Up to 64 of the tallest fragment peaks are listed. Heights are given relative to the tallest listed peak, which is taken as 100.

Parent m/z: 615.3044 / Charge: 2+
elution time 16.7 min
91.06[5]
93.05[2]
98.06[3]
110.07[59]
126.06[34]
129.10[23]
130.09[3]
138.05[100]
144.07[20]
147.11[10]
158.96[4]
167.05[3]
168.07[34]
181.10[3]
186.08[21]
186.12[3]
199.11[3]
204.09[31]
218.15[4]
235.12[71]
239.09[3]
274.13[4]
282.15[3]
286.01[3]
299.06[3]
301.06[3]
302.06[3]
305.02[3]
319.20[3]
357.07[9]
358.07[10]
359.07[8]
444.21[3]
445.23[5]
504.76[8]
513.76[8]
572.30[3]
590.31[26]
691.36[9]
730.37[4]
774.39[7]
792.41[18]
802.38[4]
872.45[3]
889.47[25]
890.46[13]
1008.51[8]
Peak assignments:
immonium H	110.07
y(1)-H2O	129.10
y(1)-NH3	130.09
oxonium HexNAc fragment	138.05
oxonium HexNAc fragment	144.07
y(1)	147.11
oxonium HexNAc-2H2O	168.07
int(PT-H2O)	181.10
oxonium HexNAc-H2O	186.08
int(PT)	199.11
oxonium HexNAc	204.09
y(2)	218.15
b(2)	235.12
y(3)	319.20
int(PSSTA)	444.21
y(9)^2+	445.23
Y0^2+	513.76
y(6)-H2O	572.30
y(6)	590.31
y(7)	691.36
y(8)-H2O	774.39
y(8)	792.41
y(9)-NH3	872.45
y(9)	889.47
Leading candidate: HPTTPSSTAK, carrying O-linked sugar of composition HexNAc1 (+203.079 Da) at an undetermined site
Posterior probability: 90%
Observed mass: 1228.594 Da

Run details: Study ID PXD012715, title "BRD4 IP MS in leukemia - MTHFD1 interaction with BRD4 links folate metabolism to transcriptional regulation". The sample under study is from Homo sapiens. Protein cleavage by trypsin. Instrument: Q Exactive; fragmentation: HCD.